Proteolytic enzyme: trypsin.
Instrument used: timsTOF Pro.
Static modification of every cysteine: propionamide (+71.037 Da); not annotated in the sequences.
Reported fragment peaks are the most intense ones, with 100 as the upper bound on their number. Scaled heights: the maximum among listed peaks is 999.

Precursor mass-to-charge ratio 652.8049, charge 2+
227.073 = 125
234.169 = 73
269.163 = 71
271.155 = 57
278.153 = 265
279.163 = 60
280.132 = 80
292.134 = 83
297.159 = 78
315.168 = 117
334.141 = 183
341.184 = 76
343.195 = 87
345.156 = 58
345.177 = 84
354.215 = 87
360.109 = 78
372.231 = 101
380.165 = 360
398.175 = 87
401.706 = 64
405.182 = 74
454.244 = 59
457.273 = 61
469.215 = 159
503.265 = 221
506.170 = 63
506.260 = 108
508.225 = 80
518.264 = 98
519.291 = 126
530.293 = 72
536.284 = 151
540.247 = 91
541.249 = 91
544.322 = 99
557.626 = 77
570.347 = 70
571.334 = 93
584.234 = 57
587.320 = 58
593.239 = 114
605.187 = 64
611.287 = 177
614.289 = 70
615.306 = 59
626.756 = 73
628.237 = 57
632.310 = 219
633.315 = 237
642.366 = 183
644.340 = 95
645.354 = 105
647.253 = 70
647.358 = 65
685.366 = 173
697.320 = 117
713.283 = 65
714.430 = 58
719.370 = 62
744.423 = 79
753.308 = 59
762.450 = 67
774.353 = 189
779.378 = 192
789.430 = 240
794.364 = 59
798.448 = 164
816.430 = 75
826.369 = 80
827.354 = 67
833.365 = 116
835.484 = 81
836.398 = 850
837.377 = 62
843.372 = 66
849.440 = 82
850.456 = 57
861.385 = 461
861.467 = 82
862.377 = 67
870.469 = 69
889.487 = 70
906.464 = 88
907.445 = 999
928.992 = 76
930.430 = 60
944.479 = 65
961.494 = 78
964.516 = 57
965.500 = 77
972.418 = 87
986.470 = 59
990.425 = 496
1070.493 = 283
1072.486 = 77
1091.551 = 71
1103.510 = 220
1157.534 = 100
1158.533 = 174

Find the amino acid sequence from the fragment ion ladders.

The uncharged mass of the precursor at m/z 652.8049 (2+) is 1303.595 Da.

y ladder from the C-terminus, baseline water + proton = 19.018:
y 372.231: +353.213 = a gap, not read here
y 503.265: +131.034 = M
y 632.310: +129.045 = E
y 779.378: +147.068 = F
y 836.398: +57.020 = G
y 907.445: +71.047 = A
y 1070.493: +163.048 = Y
y 1157.534: +87.041 = S
Delta mass, final y ion to intact peptide (MH+): 147.07 = F

We read the b series from the N-terminus, starting from a proton (1.007):
b 398.175: +397.168 = a gap, not read here
b 469.215: +71.040 = A

These steps get as far as FSYAGFEM[353.213], leaving the gaps open.

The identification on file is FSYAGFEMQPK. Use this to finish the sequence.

353.213 = QPK (calculated 353.206)
Calculated mass 1303.591 Da; observed 1303.595 Da.

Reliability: 0.99
Ion assignments: internal GFE = 334.141, y3-H2O = 354.215, y3 = 372.231, b3-H2O = 380.165, b3 = 398.175, b4 = 469.215, y4 = 503.265, b5-H2O = 508.225, y5-H2O = 614.289, y5 = 632.310, y6 = 779.378, y7 = 836.398, y8 = 907.445, y9 = 1070.493, y10 = 1157.534